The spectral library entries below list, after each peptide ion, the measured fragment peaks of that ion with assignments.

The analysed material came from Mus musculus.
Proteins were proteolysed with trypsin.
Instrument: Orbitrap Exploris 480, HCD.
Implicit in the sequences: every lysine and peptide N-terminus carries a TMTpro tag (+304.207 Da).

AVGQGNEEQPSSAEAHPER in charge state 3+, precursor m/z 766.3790
(175.120, 20)(y1)  (184.171, 6)  (254.116, 6)
(259.095, 7)(internal EE)  (275.189, 6)  (334.730, 11)
(338.149, 6)(internal EAH)  (376.254, 33)(b1)  (384.190, 7)(y3-NH3)
(401.218, 39)(y3)  (438.237, 9)  (441.792, 7)
(475.323, 56)(b2)  (480.760, 13)  (532.346, 27)(b3)
(538.276, 10)(y4)  (555.318, 10)  (560.549, 7)
(595.786, 9)(y11-H2O²⁺)  (609.315, 23)(y5)  (632.411, 7)(a4)
(660.405, 36)(b4)  (680.304, 11)  (717.424, 19)(b5)
(734.451, 8)  (738.357, 13)(y6)  (809.395, 7)(y7)
(831.471, 21)(b6)  (896.429, 17)(y8)  (960.513, 14)(b7)
(983.460, 20)(y9)  (1064.492, 9)  (1080.514, 78)(y10)
(1081.517, 100)(y10+i)  (1089.559, 21)(b8)  (1192.559, 6)
(1208.577, 9)(y11)  (1209.581, 12)(y11+i)  (1217.615, 11)(b9)
(1218.623, 13)(b9+i)
Confidence: 0.99

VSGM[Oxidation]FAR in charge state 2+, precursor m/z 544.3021
(120.082, 23)(imm F)  (136.077, 13)  (158.093, 10)(y1-NH3)
(159.093, 5)  (175.120, 52)(y1)  (186.149, 8)
(230.139, 17)  (230.172, 9)  (305.216, 12)(whole tag)
(376.290, 7)(a1)  (391.211, 5)  (404.285, 11)(b1)
(418.301, 16)  (512.303, 100)(p-CH4SO²⁺)  (548.341, 13)(b3)
(620.322, 8)  (631.378, 13)(b4-CH4SO)  (636.408, 7)
(637.368, 11)  (695.377, 6)(b4)  (724.437, 22)
(750.451, 9)  (778.448, 6)  (846.436, 5)
(851.453, 8)  (861.465, 10)  (862.462, 34)
(863.461, 41)  (866.470, 28)  (867.474, 36)
(868.479, 52)  (926.442, 7)  (926.493, 14)
(927.439, 12)  (927.493, 14)  (930.504, 8)
(930.562, 5)  (931.507, 15)  (932.511, 19)
(932.569, 9)
Confidence: 0.95

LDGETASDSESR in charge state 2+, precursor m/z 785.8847
(158.093, 10)(y1-NH3)  (175.120, 25)(y1)  (230.172, 15)
(245.126, 12)(y2-NH3)  (262.153, 52)(y2)  (305.216, 11)(whole tag)
(390.306, 9)(a1)  (418.301, 17)(b1)  (426.201, 6)
(478.229, 100)(y4)  (533.329, 29)(b2)  (593.257, 6)(y5)
(680.289, 4)(y6)  (719.394, 17)(b4)  (751.325, 7)(y7)
(776.880, 12)(p-H2O²⁺)  (802.432, 4)(b5-H2O)  (820.442, 10)(b5)
(852.374, 21)(y8)  (891.482, 8)(b6)  (1020.430, 7)(y10-H2O)
(1038.440, 98)(y10)  (1093.540, 18)(b8)  (1153.468, 22)(y11)
(1180.574, 4)(b9)  (1266.555, 6)  (1309.613, 7)(b10)
(1341.597, 12)  (1392.601, 6)  (1395.621, 7)
(1396.619, 17)  (1397.624, 21)  (1398.621, 22)
(1409.625, 22)  (1410.625, 26)  (1413.635, 41)
(1414.638, 74)  (1415.643, 92)  (1442.634, 4)
(1444.643, 6)
Confidence: 0.99

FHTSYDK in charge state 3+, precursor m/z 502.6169
(120.082, 4)(imm F)  (136.077, 25)(imm Y)  (161.093, 4)(internal TS-CO)
(171.078, 7)(internal TS-H2O)  (189.088, 4)(internal TS)  (193.110, 3)
(223.109, 9)  (230.172, 9)  (239.116, 5)(internal HT)
(281.179, 25)  (295.177, 24)(b2²⁺)  (304.182, 3)
(305.216, 18)(whole tag)  (322.698, 17)  (323.687, 10)
(331.704, 5)  (336.222, 6)  (336.696, 23)(b3-H2O²⁺)
(345.701, 16)(b3²⁺)  (358.199, 6)  (366.214, 14)
(367.205, 4)  (371.207, 11)  (380.212, 15)(b4-H2O²⁺)
(388.290, 5)  (389.218, 3)(b4²⁺)  (424.291, 24)(a1)
(447.747, 3)  (451.283, 3)  (451.323, 38)(y1)
(452.286, 100)(b1)  (518.776, 5)(y6-H2O²⁺)  (519.258, 3)(b6-H2O²⁺)
(561.351, 11)(a2)  (566.351, 39)(y2)  (586.230, 3)
(589.346, 23)(b2)  (729.416, 21)(y3)  (816.448, 18)(y4)
(917.497, 8)(y5)
Confidence: 0.99

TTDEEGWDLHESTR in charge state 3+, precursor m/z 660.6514
(158.093, 9)(y1-NH3)  (159.093, 100)(imm W)  (171.078, 9)
(172.074, 10)  (173.130, 13)  (175.120, 45)(y1)
(201.125, 11)  (242.152, 11)  (245.079, 10)(internal DE)
(251.152, 10)(internal LH)  (267.111, 15)(internal HE)  (271.144, 13)
(315.156, 34)(y5²⁺)  (363.201, 35)(y3)  (371.698, 10)(y6²⁺)
(406.265, 16)(b1)  (451.323, 9)  (492.244, 57)(y4)
(507.313, 13)(b2)  (590.790, 9)  (593.399, 13)
(622.341, 68)(b3)  (629.304, 74)(y5)  (683.362, 9)
(742.388, 46)(y6)  (751.385, 48)(b4)  (754.398, 9)
(825.437, 15)  (853.436, 9)  (857.416, 52)(y7)
(880.429, 23)(b5)  (937.450, 45)(b6)  (938.520, 12)
(1043.497, 9)(y8)  (1044.498, 11)(y8+i)  (1051.608, 16)
(1100.517, 22)(y9)  (1230.566, 9)  (1238.561, 15)(b8)
(1239.558, 19)(b8+i)
Confidence: 0.99